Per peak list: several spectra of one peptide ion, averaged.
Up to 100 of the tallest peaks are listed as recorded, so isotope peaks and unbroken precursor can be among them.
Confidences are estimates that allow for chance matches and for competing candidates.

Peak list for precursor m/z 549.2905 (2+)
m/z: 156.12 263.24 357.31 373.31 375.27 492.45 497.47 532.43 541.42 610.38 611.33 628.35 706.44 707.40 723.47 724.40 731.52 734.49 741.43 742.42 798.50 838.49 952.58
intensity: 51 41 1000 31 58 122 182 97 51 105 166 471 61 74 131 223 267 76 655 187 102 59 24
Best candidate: NDHNFLPLK (almost certain, 99%)
Modifications: none
Explained intensity: 80%
Annotation: 357.31 y(3), 492.45 y(8)++, 610.38 b(5)-H2O, 611.33 b(5)-NH3, 628.35 b(5), 723.47 b(6)-H2O, 724.40 b(6)-NH3, 731.52 y(6), 741.43 b(6), 742.42 b(6) iso1, 838.49 b(7)

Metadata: Derived from Zea mays. The fragments were produced by HCD. Fragment masses are of low resolution, good to about 0.5 m/z.